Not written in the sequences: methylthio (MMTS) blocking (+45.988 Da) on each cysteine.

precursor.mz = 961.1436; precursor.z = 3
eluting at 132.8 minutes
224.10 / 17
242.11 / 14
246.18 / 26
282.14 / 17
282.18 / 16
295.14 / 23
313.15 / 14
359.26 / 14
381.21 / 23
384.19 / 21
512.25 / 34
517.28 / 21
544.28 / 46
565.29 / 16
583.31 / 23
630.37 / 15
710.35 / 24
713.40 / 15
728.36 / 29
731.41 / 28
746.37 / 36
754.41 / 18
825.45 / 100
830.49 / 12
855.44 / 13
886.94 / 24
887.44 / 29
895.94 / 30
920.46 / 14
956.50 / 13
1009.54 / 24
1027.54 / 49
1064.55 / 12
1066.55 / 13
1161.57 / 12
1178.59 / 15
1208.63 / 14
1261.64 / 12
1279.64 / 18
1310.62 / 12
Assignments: nothing assigned
Peptide: no reliable match
Precursor neutral mass: 2880.409 Da

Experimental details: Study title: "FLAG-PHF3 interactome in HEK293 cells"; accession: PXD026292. This one is from Homo sapiens. The study identifies PHF3 as a reader of the phosphorylated RNA polymerase II C-terminal domain and a regulator of transcription and mRNA stability. This dataset maps the PHF3 interactome: FLAG-tagged PHF3 was transiently expressed in HEK293T cells and immunoprecipitated with anti-FLAG beads, with empty-vector immunoprecipitations as controls, across several independent experiments. Experimental condition: strain: HEK293T; material: cells (anti-FLAG immunoprecipitate); time: 48 h after transfection; extract: glycine eluate, trypsin digest. The digesting enzyme was trypsin. Fragmentation: HCD; instrument: Q Exactive.